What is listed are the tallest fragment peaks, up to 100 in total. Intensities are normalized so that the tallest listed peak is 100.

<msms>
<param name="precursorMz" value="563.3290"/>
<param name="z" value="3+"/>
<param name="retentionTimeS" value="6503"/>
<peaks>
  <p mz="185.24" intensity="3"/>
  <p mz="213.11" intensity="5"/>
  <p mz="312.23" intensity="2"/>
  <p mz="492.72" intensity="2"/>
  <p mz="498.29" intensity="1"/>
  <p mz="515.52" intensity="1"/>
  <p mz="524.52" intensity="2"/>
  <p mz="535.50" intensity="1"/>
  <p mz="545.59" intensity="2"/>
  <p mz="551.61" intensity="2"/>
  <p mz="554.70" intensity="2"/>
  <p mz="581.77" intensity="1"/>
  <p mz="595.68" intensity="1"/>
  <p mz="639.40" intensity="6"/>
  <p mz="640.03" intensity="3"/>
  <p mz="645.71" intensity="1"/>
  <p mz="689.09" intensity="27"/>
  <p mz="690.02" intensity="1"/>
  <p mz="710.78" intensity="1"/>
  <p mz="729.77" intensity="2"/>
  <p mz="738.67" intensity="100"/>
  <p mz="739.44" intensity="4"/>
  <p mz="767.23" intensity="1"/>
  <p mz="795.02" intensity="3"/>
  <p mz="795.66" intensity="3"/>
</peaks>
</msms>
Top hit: VLVVDDEHSIVTLLK[Label:13C(6)15N(2)] - 0.99
Modifications: a heavy SILAC label on K15
Explained intensity: 83%
Species: Staphylococcus aureus
Peak annotations: 185.24 (a2); 213.11 (b2); 492.72 (y13(3+)); 639.40 (y11(2+)); 689.09 (y12(2+)); 738.67 (y13(2+)); 795.02 (y14(2+))

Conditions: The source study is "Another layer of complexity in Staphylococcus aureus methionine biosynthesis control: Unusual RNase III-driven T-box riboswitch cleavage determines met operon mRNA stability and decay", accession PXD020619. Sample: Staphylococcus aureus subsp. aureus str. Newman. Protease for the digest: trypsin. The fragmentation method was CID. Expect fragment mass errors of up to 0.5 m/z.